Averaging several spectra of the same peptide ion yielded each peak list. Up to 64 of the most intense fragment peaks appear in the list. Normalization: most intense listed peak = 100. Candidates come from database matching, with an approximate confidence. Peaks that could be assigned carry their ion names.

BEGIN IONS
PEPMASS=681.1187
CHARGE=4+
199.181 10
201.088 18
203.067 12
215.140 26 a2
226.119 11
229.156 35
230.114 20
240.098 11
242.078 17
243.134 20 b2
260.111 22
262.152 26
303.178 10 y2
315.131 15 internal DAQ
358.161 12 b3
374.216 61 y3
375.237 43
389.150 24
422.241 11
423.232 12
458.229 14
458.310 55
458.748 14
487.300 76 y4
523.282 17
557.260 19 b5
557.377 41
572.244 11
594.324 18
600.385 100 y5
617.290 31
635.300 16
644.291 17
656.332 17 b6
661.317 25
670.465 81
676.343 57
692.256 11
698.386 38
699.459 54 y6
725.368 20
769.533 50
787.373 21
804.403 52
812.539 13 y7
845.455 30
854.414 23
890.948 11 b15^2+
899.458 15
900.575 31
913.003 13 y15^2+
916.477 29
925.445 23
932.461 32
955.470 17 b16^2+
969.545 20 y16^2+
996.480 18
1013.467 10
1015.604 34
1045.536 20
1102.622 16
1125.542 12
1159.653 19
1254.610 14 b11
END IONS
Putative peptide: LEDAQVQLENNRLEQELVLLAQR
P(correct): 99%
PTMs: none
Calculated mass: 2720.4457 Da
Intensity explained: 30%
Protein's organism: Escherichia coli

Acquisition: The sample comes from Escherichia coli. Fragmentation technique: HCD.